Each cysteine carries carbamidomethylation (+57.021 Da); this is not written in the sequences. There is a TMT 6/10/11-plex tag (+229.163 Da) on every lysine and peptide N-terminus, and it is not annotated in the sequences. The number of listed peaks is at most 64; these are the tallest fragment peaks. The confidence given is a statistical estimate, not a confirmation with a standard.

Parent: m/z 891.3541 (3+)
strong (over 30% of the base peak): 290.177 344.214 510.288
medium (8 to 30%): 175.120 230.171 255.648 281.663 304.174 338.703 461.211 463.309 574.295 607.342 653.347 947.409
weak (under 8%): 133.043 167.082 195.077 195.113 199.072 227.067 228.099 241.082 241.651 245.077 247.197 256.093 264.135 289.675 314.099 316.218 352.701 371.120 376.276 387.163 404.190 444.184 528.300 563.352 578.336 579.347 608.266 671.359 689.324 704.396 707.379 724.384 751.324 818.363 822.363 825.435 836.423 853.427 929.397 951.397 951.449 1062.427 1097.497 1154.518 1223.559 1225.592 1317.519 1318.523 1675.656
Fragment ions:
175.12 → y1 +R
404.19 → y4 +GGD
461.21 → y5 +G
574.30 → y6 +L
689.32 → y7 +D
818.36 → y8 +E
947.41 → y9 +E
1062.43 → y10 +D
344.21 → b1 +N
608.27 → b3 +PS(+79.97)
387.16 → y4-NH3
444.18 → y5-NH3
929.40 → y9-H2O
1317.52 → y13-H3PO4
1675.66 → y16-H3PO4
510.29 → b3-H3PO4
607.34 → b4-H3PO4
704.40 → b5-H3PO4
316.22 → a1
133.04 → C(cam) immonium
230.17 → whole tag
1318.52 → y13-H3PO4 13C
What it could be:
1. NPS(+79.97)PPPPTCGS(+79.97)EDEEDLGGGDR	more likely than not, 80%
2. NPS(+79.97)PPPPT(+79.97)CGSEDEEDLGGGDR	less likely, 20%
Positional isomers that this scan does not fully resolve.
Measured neutral mass: 2671.040 Da

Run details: The material is from Mus musculus. The sample: strain: C57BL/6J; material: pancreatic islets.